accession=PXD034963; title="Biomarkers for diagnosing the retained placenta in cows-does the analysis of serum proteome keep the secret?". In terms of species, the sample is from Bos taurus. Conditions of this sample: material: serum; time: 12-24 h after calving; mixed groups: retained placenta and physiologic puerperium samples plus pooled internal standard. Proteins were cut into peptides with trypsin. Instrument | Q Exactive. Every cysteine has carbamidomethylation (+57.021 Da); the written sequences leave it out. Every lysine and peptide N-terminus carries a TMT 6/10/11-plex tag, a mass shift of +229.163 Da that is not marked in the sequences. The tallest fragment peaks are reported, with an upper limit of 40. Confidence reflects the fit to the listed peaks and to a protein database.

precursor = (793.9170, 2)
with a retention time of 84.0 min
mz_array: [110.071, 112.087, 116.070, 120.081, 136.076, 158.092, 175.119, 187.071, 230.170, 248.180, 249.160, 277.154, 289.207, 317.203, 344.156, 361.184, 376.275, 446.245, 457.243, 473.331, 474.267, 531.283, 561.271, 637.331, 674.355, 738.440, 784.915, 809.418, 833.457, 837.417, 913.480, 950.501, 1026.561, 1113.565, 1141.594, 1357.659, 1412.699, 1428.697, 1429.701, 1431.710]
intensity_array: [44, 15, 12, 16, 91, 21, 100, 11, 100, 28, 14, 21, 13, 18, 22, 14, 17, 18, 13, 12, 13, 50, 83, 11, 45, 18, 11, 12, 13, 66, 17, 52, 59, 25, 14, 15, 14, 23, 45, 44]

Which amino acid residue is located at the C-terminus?
Arginine, R.

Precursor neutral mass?
First m/z − 1.00728, then × 2: 1585.819 Da.

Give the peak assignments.
175.119 y1 +R | 361.184 y3 +GE | 474.267 y4 +L | 637.331 y5 +Y | 913.480 y7 +YL | 457.243 y7^2 | 1026.561 y8 +L | 1141.594 y9 +D | 317.203 b1 +S | 446.245 b2 +E | 561.271 b3 +D | 674.355 b4 +L | 837.417 b5 +Y | 950.501 b6 +L | 1113.565 b7 +Y | 1412.699 b10 +LGE | 158.092 y1-NH3 | 344.156 y3-NH3 | 289.207 a1 | 784.915 prec-H2O^2 | 187.071 internal GE | 249.160 internal LY-CO | 277.154 internal LY | 112.087 Imm-R-NH3 | 136.076 Imm-Y | 230.170 tag ion

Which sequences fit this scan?
1. SEDLYLYLGER (99%)